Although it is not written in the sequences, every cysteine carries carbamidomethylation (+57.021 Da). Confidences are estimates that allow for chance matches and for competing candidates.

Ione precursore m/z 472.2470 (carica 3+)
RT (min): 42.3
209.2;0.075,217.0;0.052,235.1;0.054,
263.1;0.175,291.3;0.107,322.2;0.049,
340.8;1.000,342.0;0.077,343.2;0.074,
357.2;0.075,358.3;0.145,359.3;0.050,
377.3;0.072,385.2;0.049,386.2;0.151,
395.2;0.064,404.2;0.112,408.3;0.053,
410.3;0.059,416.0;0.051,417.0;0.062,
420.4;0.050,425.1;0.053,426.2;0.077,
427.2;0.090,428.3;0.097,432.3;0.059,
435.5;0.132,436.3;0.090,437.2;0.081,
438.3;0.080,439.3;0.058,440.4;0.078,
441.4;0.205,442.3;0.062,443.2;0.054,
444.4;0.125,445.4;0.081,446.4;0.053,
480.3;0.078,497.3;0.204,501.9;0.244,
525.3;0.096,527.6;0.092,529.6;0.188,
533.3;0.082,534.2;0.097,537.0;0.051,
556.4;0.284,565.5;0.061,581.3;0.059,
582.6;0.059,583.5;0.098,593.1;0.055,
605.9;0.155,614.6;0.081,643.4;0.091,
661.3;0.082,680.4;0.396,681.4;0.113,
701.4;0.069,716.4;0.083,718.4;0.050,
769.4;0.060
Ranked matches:
1) ADVGIAVQGATDAAR	confident, 99%
Elemental formula: C58H99N19O22; Calculated monoisotopic mass: 1413.7212 Da; Order not fixed by the main ion series: A1-V3, A6-V7, G9-A10, D12-R15
Fragment annotation: y(4) = 432.3, y(5) +T = 533.3, y(7) +GA = 661.3, y(8)++ +Q = 395.2, y(10)++ +AV = 480.3, y(11)++ +I = 537.0, y(12)++ +G = 565.5

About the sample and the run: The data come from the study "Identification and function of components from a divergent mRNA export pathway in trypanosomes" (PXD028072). Sample origin: Trypanosoma cruzi Dm28c. Recorded for this sample: strain: Dm28c; genotype: wild type. Proteolytic enzyme: trypsin. Data were collected on LTQ Orbitrap XL ETD. Fragment tolerance: 0.5 m/z.